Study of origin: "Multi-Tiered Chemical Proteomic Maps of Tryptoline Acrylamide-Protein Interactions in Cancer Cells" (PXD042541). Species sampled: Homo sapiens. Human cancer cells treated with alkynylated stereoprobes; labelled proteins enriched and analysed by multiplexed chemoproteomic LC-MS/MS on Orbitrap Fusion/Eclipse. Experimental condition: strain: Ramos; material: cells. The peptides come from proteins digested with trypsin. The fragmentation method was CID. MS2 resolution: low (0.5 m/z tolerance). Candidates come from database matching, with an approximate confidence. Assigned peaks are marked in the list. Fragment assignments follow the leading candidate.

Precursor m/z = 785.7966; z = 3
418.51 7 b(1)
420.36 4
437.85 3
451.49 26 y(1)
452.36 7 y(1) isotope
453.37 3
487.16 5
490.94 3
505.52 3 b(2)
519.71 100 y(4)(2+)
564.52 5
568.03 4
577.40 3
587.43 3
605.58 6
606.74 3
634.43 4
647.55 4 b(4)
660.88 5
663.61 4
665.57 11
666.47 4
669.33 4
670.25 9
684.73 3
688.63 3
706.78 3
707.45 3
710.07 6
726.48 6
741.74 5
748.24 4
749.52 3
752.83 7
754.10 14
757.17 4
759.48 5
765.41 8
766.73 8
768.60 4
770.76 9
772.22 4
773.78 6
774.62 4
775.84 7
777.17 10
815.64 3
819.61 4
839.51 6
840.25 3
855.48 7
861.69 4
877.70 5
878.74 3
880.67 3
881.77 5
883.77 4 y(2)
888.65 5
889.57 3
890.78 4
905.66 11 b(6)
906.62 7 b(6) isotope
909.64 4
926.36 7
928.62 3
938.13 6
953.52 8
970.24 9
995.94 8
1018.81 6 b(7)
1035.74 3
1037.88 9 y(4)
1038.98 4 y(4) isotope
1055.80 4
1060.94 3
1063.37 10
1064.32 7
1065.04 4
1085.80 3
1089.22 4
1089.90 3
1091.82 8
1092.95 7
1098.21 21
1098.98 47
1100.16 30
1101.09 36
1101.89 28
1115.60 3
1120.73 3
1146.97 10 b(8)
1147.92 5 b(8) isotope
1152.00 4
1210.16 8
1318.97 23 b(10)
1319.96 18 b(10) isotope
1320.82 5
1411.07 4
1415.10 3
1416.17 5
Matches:
  [TMTpro]-LSAAEEIQGDGPK[TMTpro]K[TMTpro] (99%)
Chemical formula: C85[13C]21H178N20[15N]6O32
Monoisotopic mass: 2354.3627 Da
Precursor error: +2.2 ppm
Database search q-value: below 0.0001
From protein: Protein PAT1 homolog 1 (PATL1, Q86TB9)
Species: Homo sapiens
Precursor neutral mass: 2354.368 Da